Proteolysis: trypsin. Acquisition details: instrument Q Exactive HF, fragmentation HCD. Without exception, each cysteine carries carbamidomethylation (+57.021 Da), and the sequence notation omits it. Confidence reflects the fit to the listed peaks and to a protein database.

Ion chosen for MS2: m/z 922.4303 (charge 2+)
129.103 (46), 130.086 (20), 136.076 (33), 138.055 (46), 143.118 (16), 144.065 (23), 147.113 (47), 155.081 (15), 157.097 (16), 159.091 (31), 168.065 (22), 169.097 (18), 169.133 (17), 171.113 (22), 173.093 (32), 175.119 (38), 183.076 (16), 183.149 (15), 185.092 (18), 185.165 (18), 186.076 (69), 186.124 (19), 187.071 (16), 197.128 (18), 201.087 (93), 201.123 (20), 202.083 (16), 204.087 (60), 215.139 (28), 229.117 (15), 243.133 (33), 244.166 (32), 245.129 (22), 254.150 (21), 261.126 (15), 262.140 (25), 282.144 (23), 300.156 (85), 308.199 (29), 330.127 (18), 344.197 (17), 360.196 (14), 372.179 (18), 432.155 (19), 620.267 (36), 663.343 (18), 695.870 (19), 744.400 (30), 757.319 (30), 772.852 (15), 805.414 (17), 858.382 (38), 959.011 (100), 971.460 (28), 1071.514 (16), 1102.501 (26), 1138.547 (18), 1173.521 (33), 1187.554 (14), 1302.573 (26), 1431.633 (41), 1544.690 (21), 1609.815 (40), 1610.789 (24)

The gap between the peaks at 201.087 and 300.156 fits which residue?
Peak-to-peak difference 99.069; matches valine (V), residue mass 99.068.

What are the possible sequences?
- EAVIEEAMLTHGWDDK (0.99)

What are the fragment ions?
147.113: y1; 262.140: y2; 620.267: y5; 757.319: y6; 858.382: y7; 971.460: y8; 1102.501: y9; 1173.521: y10; 1302.573: y11; 1431.633: y12; 1544.690: y13; 772.852: y13^2; 201.087: b2; 300.156: b3; 129.103: y1-H2O; 130.086: y1-NH3; 183.076: b2-H2O; 282.144: b3-H2O; 173.093: a2; 330.127: internal-EEA; 372.179: internal-IEE; 159.091: W immonium

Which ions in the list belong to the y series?
y1, y2, y5, y6, y7, y8, y9, y10, y11, y12 and y13.

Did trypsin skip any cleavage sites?
There are none.

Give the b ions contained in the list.
b2 and b3.

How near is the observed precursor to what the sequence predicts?
Compared with the calculated m/z (922.4302), the error amounts to +0.1 ppm.